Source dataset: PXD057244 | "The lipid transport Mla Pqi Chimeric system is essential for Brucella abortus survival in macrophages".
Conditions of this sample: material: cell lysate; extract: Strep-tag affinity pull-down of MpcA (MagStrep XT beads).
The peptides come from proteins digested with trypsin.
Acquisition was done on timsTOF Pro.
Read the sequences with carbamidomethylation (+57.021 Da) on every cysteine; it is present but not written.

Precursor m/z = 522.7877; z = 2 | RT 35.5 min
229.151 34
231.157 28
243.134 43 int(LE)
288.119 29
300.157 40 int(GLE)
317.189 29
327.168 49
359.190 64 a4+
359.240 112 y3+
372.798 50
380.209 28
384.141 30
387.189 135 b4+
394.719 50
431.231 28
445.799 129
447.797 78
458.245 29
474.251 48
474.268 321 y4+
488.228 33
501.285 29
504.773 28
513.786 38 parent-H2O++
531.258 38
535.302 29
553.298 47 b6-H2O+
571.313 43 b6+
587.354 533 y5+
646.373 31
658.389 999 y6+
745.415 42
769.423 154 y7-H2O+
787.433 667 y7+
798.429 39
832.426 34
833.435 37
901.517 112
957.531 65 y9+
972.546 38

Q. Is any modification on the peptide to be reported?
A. No reportable modification.

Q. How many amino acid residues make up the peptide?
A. Number of residues: 10.

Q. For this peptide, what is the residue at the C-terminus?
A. R, arginine.

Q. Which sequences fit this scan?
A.
  SGLEALDLAR: 0.99